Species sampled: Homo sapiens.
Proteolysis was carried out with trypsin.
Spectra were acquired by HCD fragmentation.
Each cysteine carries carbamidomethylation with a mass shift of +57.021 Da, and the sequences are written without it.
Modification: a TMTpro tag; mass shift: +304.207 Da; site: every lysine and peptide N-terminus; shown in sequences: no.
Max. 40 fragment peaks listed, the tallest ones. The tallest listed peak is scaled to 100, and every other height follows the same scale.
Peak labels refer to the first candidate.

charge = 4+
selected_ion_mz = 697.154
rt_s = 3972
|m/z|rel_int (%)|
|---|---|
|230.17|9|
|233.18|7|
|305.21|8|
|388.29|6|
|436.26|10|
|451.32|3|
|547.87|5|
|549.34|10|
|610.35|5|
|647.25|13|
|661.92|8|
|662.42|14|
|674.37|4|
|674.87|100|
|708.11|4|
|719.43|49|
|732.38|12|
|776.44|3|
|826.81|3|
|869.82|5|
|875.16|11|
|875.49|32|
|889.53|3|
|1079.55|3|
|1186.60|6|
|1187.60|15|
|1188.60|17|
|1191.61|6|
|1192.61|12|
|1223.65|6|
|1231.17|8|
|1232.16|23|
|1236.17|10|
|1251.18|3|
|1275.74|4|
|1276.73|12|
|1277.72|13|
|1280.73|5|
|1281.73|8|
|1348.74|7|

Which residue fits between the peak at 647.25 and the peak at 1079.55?
The separation is 432.30, consistent with lysine (K) with a TMTpro tag at residue mass 432.30.

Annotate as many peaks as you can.
647.25 is y(6) | 1079.55 is y(7) | 1348.74 is y(9) | 674.87 is y(9)++ | 732.38 is y(10)++ | 436.26 is b(1) | 549.34 is b(2) | 662.42 is b(3) | 547.87 is b(4)++ | 661.92 is b(6)++ | 719.43 is b(7)++ | 776.44 is internal KIDD | 305.21 is cleaved tag

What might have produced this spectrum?
MILKIDDIRKPGESEE
Assignment confidence: near certain
Runners-up: none

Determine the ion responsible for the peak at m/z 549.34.
Assignment for m/z 549.34: b(2), i.e. the first 2 residues (MI), charge 1+.